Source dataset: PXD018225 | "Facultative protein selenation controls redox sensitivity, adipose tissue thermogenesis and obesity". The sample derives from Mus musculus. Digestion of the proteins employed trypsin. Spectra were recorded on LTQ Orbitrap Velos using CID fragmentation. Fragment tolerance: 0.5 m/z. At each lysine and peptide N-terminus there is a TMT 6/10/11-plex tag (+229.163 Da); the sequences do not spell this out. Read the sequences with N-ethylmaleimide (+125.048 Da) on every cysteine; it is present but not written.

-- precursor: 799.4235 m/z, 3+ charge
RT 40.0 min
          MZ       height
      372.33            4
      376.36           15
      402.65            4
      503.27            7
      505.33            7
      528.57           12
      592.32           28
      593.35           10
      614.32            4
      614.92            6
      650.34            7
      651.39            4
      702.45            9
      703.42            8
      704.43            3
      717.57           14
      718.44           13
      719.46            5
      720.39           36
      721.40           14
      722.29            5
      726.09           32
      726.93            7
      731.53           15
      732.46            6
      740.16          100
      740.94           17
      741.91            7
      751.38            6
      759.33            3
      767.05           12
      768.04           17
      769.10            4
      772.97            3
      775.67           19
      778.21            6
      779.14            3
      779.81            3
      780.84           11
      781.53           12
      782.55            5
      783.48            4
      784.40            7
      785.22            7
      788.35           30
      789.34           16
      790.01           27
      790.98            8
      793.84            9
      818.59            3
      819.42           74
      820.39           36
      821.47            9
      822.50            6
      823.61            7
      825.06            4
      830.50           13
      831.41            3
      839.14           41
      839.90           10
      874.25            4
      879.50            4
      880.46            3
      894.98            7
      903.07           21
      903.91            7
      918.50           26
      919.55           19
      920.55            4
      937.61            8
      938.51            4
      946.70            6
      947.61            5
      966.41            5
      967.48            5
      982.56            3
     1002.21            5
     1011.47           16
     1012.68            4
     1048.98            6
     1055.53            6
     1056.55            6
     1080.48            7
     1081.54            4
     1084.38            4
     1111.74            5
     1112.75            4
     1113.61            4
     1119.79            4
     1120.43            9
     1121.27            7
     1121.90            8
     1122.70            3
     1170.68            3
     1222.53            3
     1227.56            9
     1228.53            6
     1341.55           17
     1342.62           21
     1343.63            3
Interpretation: AAMFTAGSNFNHVVQSEK
Estimated confidence: 99%
PTMs: only the fixed ones
Formula: C100[13C]8H168N26[15N]2O31S
Theoretical neutral mass: 2395.2360 Da
Precursor mass error: +5.3 ppm
Share of listed intensity explained: 54%
Bonds covered: 16 of 17
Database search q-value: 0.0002
Protein: Protein-S-isoprenylcysteine O-methyltransferase (Icmt, Q9EQK7)
Species: Mus musculus
Neutral mass: 2395.249 Da
Order taken from the database: A1-A2
Ion assignments: 372.33 -> b2, 376.36 -> y1 or b5^2, 503.27 -> b3, 505.33 -> y2, 528.57 -> y7^2, 592.32 -> y3, 593.35 -> y3+i, 614.32 -> b10^2, 650.34 -> b4, 651.39 -> b4+i, 702.45 -> y4-H2O, 720.39 -> y4, 721.40 -> y4+i, 740.16 -> b12^2, 751.38 -> b5, 759.33 -> y11^2, 780.84 -> b13-NH3^2 or b13-H2O^2, 788.35 -> y12^2, 819.42 -> y5, 820.39 -> y5+i, 839.14 -> b14^2, 879.50 -> b7, 903.07 -> b15^2, 918.50 -> y6, 919.55 -> y6+i, 937.61 -> b16-H2O^2, 966.41 -> b8, 1011.47 -> b17^2, 1055.53 -> y7, 1080.48 -> b9, 1081.54 -> b9+i, 1227.56 -> b10, 1228.53 -> b10+i, 1341.55 -> b11